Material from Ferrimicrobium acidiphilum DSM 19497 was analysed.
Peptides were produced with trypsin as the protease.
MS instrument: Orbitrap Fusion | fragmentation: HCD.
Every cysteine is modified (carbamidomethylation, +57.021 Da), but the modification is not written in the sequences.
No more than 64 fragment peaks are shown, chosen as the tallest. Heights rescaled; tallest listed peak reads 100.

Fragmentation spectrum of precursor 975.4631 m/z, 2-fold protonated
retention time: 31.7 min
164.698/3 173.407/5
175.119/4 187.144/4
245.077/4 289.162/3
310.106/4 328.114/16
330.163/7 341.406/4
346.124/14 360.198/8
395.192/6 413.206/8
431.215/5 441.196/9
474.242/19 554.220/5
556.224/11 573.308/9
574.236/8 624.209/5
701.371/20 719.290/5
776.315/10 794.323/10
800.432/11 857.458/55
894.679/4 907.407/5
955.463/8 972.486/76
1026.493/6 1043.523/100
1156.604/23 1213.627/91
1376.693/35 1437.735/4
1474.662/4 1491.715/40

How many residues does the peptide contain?
Peptide length = 18 residues.

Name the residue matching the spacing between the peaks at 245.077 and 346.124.
gap=101.047; residue=threonine (T); residue mass=101.048

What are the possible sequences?
EDTIDYGLAN(deam)GVQVNANR [very high, 99%]

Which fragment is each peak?
y1+ = 175.119; b2+ = 245.077; y2+ = 289.162; b3-H2O+ = 328.114; int(DTI) = 330.163; b3+ = 346.124; y3+ = 360.198; b4-H2O+ = 441.196; y4+ = 474.242; b5-H2O+ = 556.224; y5+ = 573.308; b5+ = 574.236; y6+ = 701.371; b6-H2O+ = 719.290; b7-H2O+ = 776.315; b7+ = 794.323; y7+ = 800.432; y8+ = 857.458; b8+ = 907.407; y9-NH3+ = 955.463; y9+ = 972.486; y10-NH3+ = 1026.493; y10+ = 1043.523; y11+ = 1156.604; y12+ = 1213.627; y13+ = 1376.693; y14+ = 1491.715

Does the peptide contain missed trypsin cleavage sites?
None present.

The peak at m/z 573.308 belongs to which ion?
The peak at m/z 573.308 is y5+: the last 5 residues (VNANR), charge 1+.